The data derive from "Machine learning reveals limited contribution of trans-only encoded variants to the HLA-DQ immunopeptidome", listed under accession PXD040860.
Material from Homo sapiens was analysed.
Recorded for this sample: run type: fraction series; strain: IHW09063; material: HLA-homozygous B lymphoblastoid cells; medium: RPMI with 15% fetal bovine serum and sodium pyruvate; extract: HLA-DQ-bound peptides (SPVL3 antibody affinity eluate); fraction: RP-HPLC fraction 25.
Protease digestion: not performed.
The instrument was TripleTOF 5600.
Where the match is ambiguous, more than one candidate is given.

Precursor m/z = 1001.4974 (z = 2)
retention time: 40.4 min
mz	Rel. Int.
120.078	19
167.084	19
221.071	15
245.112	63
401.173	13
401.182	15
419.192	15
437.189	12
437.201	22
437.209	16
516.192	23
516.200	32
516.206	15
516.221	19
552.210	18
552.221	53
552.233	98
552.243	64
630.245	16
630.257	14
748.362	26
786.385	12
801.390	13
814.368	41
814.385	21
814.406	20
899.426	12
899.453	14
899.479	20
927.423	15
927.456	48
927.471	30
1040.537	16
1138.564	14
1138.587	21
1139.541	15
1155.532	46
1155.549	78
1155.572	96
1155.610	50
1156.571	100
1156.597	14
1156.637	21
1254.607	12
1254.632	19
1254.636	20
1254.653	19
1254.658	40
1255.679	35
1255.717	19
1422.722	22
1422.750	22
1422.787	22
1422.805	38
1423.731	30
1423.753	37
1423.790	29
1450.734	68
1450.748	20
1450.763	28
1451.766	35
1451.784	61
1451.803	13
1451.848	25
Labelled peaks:
| m/z | ion |
|---|---|
| 221.07 | y2 |
| 552.23 | y5 |
| 748.36 | y7 |
| 401.18 | b3 |
| 516.21 | b4 |
| 630.25 | b5 |
| 814.37 | b7 |
| 927.46 | b8 |
| 1040.54 | b9 |
| 1155.57 | b10 |
| 1254.63 | b11 |
| 1450.75 | b13 |
| 1138.56 | b10-NH3 |
| 786.39 | a7 |
| 899.45 | a8 |
| 1422.75 | a13 |
| 419.19 | int(PSFS) |
| 120.08 | imm F |
| 1156.57 | b10 M+1 |
| 1423.73 | a13 M+1 |
Candidates, best first:
1. REDDNIAIIDVPVPSFSD	0.99
PTMs: none | Formula: C87H136N22O32 | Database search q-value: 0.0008 | Organism: Homo sapiens | Observed mass: 2000.980 Da | Stretches of unproven order: R1-D3, I6-A7, P12-V13, P14-F16, S17-D18